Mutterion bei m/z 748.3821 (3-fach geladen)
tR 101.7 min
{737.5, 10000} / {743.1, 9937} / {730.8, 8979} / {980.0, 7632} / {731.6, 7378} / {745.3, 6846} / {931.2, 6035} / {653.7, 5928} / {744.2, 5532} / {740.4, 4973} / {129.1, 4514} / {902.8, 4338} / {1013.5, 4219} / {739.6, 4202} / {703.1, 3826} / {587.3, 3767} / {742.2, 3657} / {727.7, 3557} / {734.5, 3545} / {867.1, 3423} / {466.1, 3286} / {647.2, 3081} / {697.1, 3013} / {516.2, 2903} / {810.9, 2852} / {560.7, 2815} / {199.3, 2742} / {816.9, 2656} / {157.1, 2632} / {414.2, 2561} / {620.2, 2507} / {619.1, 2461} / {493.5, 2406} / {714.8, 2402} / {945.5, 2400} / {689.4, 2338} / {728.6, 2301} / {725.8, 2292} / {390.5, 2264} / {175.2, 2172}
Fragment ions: {"y1 +R": 175.2, "y5": 587.3, "y9": 1013.5, "y15^2": 867.1, "y16^2 +A": 902.8, "y17^2 +G": 931.2, "y18^2 +P": 980.0, "y18^3": 653.7, "b1 +[Carbamyl]-I": 157.1, "b13^2": 714.8, "a1": 129.1}
Candidate peptides: {"[Carbamyl]-IEPGALDQLLHPTIDPDAER": "90%"}
Chemical formula: C97H155N27O34
Error: +0.7 ppm
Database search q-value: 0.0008
Observed mass: 2242.124 Da

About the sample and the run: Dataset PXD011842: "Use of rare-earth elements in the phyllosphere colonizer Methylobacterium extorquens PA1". The sample analysed here came from Methylorubrum extorquens PA1. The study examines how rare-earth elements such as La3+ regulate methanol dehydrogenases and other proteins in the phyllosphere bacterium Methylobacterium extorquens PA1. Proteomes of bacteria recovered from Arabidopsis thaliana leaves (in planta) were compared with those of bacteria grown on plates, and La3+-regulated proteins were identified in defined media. Experimental condition: strain: PA1; material: bacterial cells; setting: in planta (Arabidopsis thaliana phyllosphere). Proteins were cut into peptides with trypsin. Instrument: Orbitrap Fusion, HCD. Fragment tolerance: 0.5 m/z.